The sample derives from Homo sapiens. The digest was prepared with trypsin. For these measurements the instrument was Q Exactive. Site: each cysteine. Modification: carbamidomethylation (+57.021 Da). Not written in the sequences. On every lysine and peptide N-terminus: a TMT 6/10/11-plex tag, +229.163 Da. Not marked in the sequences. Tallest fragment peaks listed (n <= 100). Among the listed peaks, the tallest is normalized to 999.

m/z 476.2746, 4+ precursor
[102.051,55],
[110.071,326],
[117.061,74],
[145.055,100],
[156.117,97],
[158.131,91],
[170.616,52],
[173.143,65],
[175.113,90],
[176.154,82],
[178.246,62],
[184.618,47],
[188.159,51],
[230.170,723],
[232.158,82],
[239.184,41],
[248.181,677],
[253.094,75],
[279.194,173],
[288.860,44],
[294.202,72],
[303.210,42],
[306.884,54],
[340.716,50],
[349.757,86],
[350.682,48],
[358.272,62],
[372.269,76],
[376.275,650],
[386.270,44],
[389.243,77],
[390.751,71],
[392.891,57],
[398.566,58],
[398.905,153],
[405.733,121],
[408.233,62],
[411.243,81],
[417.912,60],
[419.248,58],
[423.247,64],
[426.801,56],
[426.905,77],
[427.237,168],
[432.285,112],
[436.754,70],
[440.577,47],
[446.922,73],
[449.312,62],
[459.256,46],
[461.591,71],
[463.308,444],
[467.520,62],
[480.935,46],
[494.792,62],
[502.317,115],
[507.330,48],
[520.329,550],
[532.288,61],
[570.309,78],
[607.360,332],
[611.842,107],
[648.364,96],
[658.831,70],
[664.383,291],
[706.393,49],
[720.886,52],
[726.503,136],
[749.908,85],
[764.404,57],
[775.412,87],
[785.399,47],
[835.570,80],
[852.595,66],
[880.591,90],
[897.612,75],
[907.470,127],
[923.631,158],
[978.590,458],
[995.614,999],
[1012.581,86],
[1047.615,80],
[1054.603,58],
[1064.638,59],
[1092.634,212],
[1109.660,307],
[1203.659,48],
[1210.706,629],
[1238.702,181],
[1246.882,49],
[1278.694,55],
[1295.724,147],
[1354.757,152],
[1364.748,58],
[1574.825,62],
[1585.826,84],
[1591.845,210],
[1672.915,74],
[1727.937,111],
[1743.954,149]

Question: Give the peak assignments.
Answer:
- y1, 376.28
- y2, 463.31
- y2^2, 232.16
- y3, 520.33
- y4, 607.36
- y5, 664.38
- y7, 907.47
- b1, 386.27
- b2^2, 372.27
- b3, 880.59
- b3^3, 294.20
- b4, 995.61
- b5, 1109.66
- b6, 1238.70
- b7, 1295.72
- b7^2, 648.36
- b8^3, 461.59
- y3-18, 502.32
- y6-18, 775.41
- y10-18^2, 749.91
- b2-17, 726.50
- b3-17^2, 432.29
- b4-17, 978.59
- b5-17, 1092.63
- b7-17, 1278.69
- b8-18, 1364.75
- a3, 852.60
- a6, 1210.71
- HD internal, 253.09
- imm H, 110.07
- intact tag, 230.17

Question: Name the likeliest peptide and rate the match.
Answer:
* RKHDNEGSGSK [almost certain]

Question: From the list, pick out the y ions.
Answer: y1, y2, y3, y4, y5 and y7.